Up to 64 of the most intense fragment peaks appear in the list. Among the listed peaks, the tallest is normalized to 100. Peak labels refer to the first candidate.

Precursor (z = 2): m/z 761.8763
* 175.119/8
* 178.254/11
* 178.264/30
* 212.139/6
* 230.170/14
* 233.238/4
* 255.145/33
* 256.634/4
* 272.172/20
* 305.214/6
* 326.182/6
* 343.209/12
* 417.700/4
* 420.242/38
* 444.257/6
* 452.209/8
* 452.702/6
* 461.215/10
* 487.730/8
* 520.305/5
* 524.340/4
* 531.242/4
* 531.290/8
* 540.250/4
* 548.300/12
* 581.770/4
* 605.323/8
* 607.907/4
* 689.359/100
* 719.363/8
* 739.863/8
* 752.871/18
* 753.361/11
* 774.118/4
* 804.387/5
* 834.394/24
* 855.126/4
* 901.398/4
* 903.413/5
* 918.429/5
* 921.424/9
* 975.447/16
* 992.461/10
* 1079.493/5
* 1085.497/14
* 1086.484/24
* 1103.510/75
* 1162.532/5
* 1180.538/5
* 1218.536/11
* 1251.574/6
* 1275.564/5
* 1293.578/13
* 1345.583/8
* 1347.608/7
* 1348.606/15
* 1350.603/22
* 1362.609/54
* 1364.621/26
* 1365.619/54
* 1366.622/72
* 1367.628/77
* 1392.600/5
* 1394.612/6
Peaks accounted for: 175.119 is y1+ +R | 272.172 is y2+ +P | 343.209 is y3+ +A | 444.257 is y4+ +T | 531.290 is y5+ +S | 689.359 is y7+ +SA | 804.387 is y8+ +D | 918.429 is y9+ +N | 975.447 is y10+ +G | 1103.510 is y11+ +Q | 420.242 is b1+ +[+304.2071]-D | 548.300 is b2+ +Q | 605.323 is b3+ +G | 719.363 is b4+ +N | 834.394 is b5+ +D | 921.424 is b6+ +S | 992.461 is b7+ +A | 1079.493 is b8+ +S | 1180.538 is b9+ +T | 1251.574 is b10+ +A | 255.145 is y2-NH3+ | 326.182 is y3-NH3+ | 901.398 is y9-NH3+ | 1085.497 is y11-H2O+ | 1086.484 is y11-NH3+ | 903.413 is b6-H2O+ | 1162.532 is b9-H2O+ | 520.305 is a2+ | 752.871 is p-H2O++ | 753.361 is p-NH3++ | 305.214 is intact tag
Proposed sequence: [+304.2071]-DQGNDSASTAPR
Chance of being right: 99%
Error: +2.4 ppm
Cleavages seen: 11 of 11
Protein match: Oxidation resistance protein 1 (Oxr1, Q4KMM3)
Taxon: Mus musculus

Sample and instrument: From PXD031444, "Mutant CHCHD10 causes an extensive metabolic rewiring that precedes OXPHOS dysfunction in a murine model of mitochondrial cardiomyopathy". The sample material stems from Mus musculus. Heart tissue was minced, homogenized and lysed in 9 M urea, 50 mM Tris pH 8 with phosphatase and protease inhibitors. LC-MS/MS was run on an Orbitrap Fusion Lumos. The sample: material: heart. Enzymatic digestion was performed using trypsin. Precursors were fragmented using HCD; instrument: Orbitrap Fusion Lumos.